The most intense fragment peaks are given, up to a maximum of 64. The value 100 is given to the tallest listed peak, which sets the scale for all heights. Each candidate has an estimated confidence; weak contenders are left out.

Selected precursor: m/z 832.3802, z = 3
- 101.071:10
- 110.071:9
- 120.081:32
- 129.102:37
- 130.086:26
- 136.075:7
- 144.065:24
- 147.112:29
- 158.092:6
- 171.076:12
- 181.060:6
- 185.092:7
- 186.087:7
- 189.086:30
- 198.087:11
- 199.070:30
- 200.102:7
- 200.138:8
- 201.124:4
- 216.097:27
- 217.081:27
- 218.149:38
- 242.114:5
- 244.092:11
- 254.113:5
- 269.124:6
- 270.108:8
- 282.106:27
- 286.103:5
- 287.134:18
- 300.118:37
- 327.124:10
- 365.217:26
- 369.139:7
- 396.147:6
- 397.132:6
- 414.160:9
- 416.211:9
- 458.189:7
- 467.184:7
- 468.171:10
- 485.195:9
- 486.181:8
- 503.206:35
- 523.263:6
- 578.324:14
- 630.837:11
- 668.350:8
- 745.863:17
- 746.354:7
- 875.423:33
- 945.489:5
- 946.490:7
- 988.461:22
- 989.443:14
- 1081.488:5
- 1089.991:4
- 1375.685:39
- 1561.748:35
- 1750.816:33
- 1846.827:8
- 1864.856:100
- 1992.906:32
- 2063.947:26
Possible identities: {"NTTNAQDSTADDDSIRPDNVFAK": "90%"}
Molecular formula: C101H159N31O43 | Theoretical neutral mass: 2494.1208 Da | Bond coverage: 8 of 22 | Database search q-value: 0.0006 | Observed mass: 2494.119 Da | Residues whose order the peaks leave open: N1-T2, N4-D7, S8-A10, D11-D18, N19-V20
Interpreted peaks:
Imm-Q: 101.071
Imm-F: 120.081
y1-H2O: 129.102
y1-NH3: 130.086
y1: 147.112
b2-H2O: 198.087
b2-NH3: 199.070
y2-H2O: 200.138
y2-NH3: 201.124
b2: 216.097
y2: 218.149
int TNA-H2O: 269.124
int TNA: 287.134
b3-NH3: 300.118
y3: 365.217
b4-NH3: 414.160
b5-NH3: 485.195
y5: 578.324
y13 2+: 746.354
y20-NH3 2+: 1081.488
y20 2+: 1089.991
y16: 1750.816

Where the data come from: Proteins were digested with trypsin. Spectrometer: Q Exactive. Note that fragments of known charge are reported as if singly charged.